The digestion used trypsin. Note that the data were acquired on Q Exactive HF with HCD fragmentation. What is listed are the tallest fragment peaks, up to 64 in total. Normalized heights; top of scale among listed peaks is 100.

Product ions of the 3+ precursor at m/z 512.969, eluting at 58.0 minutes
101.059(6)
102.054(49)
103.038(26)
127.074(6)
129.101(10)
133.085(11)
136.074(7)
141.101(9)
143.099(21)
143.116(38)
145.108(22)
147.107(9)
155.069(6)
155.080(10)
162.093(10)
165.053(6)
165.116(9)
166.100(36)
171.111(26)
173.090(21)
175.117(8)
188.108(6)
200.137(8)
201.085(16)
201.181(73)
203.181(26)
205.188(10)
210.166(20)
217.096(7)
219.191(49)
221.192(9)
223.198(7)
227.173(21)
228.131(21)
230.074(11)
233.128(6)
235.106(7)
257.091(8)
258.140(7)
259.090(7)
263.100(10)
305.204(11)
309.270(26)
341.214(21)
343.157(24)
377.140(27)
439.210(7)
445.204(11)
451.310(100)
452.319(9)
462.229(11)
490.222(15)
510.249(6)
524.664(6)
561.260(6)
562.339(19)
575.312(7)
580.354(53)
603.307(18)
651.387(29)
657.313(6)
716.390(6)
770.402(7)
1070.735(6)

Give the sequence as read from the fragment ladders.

The precursor is at m/z 512.969, its charge is 3+, and its neutral mass is 1535.885 Da.

Series: y; read from: C-terminus; start: water plus a proton (19.018):
y1 451.310: +432.292 = K(+304.21)
y2 580.354: +129.044 = E
y3 651.387: +71.033 = A
Whole peptide (MH+) minus the last y ion: 885.51 = a gap (residues unknown)

The b series is read from the N-terminus and starts from a proton (1.007):
b2 263.100: +262.093 = a gap, perhaps D + F, or M + M
b3 377.140: +114.040 = N
b4 490.222: +113.082 = L/I
b5 603.307: +113.085 = L/I
b6 716.390: +113.083 = L/I

The complement of y 651.387 lies 170.12 from b 716.390: a gap, perhaps A + V, or G + L/I

Together the steps give <gap 262.093>NLLL<gap 170.12>AEK[iTRAQ8plex], with each open stretch written as its mass. I and L are not distinguished.

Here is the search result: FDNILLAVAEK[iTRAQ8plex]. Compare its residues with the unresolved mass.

Gap 262.093 -> FD (262.095)
Gap 170.12 -> AV (170.106)
Calculated mass 1535.887 Da; observed 1535.885 Da.

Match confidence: very high
Peak labels:
y1	451.310
y2	580.354
E immonium	102.054
y3	651.387
b3	377.140
internal DNI	343.157
internal NIL	341.214
y2-H2O	562.339
b5	603.307
b4	490.222
a4	462.229
b2	263.100
b7-NH3	770.402
a5	575.312
a2	235.106
b6	716.390